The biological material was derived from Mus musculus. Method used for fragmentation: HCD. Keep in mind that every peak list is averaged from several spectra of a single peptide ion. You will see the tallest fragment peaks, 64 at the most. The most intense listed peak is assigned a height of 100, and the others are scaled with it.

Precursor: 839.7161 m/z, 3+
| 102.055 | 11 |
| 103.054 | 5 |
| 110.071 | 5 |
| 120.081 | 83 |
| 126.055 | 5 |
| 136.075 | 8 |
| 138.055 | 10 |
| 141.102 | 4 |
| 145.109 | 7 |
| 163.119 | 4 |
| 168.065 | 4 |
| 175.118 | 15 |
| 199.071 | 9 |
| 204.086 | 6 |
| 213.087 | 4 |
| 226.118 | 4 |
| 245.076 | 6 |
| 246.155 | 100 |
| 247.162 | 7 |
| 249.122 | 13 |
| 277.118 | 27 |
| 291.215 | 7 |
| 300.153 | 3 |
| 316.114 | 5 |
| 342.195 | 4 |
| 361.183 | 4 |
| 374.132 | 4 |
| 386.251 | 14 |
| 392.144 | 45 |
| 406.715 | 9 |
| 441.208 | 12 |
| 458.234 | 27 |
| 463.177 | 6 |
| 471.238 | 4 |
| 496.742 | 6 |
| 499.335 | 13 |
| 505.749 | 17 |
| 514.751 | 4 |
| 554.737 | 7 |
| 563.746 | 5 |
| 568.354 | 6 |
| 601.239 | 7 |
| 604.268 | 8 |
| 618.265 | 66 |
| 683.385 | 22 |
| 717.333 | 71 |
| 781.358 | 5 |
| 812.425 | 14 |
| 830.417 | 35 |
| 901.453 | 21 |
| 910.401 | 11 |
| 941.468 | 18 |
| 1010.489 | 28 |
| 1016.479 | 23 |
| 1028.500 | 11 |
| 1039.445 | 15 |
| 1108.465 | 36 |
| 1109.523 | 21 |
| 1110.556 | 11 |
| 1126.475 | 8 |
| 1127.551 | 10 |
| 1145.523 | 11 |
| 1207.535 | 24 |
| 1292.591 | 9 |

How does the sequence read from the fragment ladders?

Since the precursor at m/z 839.7161 has charge 3+, its neutral mass is 2516.126 Da.

y series | from C-terminus | start H2O + H+ (19.018):
y1 175.118: +156.100 = R
y2 246.155: +71.037 = A
y3 361.183: +115.028 = D
y4 458.234: +97.051 = P
y(n) 618.265: +160.031 = a gap consistent with C + G
y(n) 717.333: +99.068 = V
y(n) 830.417: +113.084 = L/I
y(n) 901.453: +71.036 = A
y(n) 1016.479: +115.026 = D
y(n) 1145.523: +129.044 = E
y(n) 1292.591: +147.068 = F
Subtracting the last y ion from MH+: 1224.54 = residues left unassigned

b ions: N-terminus first, starting mass one proton (1.007):
b2 386.251: +385.244 = a gap consistent with L/I + Q, after taking off the terminal +144.10
b3 499.335: +113.084 = L/I
b(n) 781.358: +282.023 = residues left unassigned
b(n) 910.401: +129.043 = E
b(n) 1039.445: +129.044 = E
b(n) 1126.475: +87.030 = S

Given the precursor mass, the b ion at 1126.475 and the y ion at 1292.591 break bonds that are 99.08 apart: V

From these steps alone: <385.244>L<282.023>EESVFEDALV<160.031>PDAR. Any L could be I.

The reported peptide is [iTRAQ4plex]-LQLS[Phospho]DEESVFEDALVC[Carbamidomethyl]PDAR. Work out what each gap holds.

385.244: [iTRAQ4plex]-LQ, 385.245 by calculation
282.023: S[Phospho]D, 282.025 by calculation
160.031: C[Carbamidomethyl], 160.031 by calculation
The whole peptide comes to 2516.126 Da, against 2516.126 measured.

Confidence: 99%
Annotated peaks: 102.055 immonium E, 120.081 immonium F, 145.109 tag ion, 175.118 y1, 213.087 int PD, 245.076 int DE, 246.155 y2, 247.162 y2 13C, 249.122 int FE-CO, 277.118 int FE, 300.153 int DAL, 316.114 int EDA, 361.183 y3, 374.132 int FED-H2O, 386.251 b2, 392.144 int FED, 441.208 y4-NH3, 458.234 y4, 463.177 int FEDA, 499.335 b3, 568.354 b4-H3PO4, 601.239 y5-NH3, 618.265 y5, 683.385 b5-H3PO4, 717.333 y6, 781.358 b5, 812.425 b6-H3PO4, 830.417 y7, 901.453 y8, 910.401 b6, 941.468 b7-H3PO4, 1016.479 y9, 1028.500 b8-H3PO4, 1039.445 b7, 1108.465 b8-H2O, 1126.475 b8, 1145.523 y10, 1207.535 b9-H2O, 1292.591 y11